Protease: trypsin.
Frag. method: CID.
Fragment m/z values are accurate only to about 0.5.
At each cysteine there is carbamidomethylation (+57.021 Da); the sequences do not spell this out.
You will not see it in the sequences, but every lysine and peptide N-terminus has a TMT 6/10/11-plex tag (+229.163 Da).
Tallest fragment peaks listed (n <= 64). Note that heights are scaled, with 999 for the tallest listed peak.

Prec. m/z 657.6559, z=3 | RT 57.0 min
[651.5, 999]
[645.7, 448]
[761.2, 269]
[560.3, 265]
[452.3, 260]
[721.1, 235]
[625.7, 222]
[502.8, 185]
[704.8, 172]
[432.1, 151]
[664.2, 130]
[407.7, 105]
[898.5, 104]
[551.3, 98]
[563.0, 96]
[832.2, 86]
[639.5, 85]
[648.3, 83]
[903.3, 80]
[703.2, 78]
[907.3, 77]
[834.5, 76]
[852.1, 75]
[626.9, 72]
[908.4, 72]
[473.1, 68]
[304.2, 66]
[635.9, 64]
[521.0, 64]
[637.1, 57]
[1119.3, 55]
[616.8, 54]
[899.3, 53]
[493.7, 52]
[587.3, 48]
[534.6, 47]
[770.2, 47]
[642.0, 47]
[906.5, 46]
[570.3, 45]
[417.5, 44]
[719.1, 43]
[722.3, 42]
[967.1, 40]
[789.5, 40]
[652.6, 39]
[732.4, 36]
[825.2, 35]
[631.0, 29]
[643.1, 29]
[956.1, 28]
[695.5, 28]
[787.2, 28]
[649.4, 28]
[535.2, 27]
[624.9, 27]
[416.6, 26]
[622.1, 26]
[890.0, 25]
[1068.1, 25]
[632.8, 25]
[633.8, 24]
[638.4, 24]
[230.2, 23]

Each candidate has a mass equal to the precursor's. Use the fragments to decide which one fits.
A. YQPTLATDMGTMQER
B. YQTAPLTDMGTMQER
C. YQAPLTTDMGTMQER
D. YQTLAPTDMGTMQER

A = YQPTLATDMGTMQER. Matched fragment ions of the b and y series: 17 for A, 15 for B, 14 for C and 14 for D.

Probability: 99%
Annotated peaks: [(304.2, "y2"), (432.1, "y3"), (563.0, "y4"), (664.2, "y5"), (721.1, "y6"), (852.1, "y7"), (967.1, "y8"), (534.6, "y9^2+"), (521.0, "b2"), (719.1, "b4"), (832.2, "b5"), (903.3, "b6"), (452.3, "b6^2+"), (502.8, "b7^2+"), (1119.3, "b8"), (560.3, "b8^2+"), (625.7, "b9^2+"), (704.8, "b11^2+"), (770.2, "b12^2+"), (703.2, "y6-H2O"), (551.3, "b8-H2O^2+"), (645.7, "b10-H2O^2+"), (761.2, "b12-H2O^2+"), (651.5, "parent-H2O^3+"), (722.3, "y6 M+1")]